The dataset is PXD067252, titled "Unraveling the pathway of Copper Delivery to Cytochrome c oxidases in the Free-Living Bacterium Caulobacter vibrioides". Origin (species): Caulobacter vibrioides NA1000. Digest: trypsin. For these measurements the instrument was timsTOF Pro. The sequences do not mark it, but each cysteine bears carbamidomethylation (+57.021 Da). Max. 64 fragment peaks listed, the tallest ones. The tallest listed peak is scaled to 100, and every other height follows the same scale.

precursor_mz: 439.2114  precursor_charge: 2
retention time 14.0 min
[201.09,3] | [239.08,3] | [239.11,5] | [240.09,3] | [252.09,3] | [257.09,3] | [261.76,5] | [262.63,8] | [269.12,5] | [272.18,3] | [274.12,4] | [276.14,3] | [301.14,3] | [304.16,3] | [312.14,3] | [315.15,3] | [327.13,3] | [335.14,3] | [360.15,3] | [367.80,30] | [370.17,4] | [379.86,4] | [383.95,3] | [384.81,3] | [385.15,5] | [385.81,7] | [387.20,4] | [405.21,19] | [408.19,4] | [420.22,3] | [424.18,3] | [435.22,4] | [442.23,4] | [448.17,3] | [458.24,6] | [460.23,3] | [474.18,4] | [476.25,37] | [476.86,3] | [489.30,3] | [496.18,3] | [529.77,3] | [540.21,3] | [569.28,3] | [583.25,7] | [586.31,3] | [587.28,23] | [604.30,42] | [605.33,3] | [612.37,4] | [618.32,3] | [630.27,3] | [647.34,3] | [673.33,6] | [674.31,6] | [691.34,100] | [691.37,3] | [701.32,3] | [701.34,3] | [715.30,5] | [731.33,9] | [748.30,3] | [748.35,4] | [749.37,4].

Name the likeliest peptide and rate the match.
WSQATER
Conf.: 0.99

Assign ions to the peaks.
y2 at 304.16 | y3 at 405.21 | y4 at 476.25 | y5 at 604.30 | y6 at 691.34 | y3-18 at 387.20 | y4-18 at 458.24 | y5-17 at 587.28 | y6-18 at 673.33 | y6-17 at 674.31 | b3-17 at 385.15

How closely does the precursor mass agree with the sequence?
Theoretical m/z 439.2118; mass error -0.8 ppm.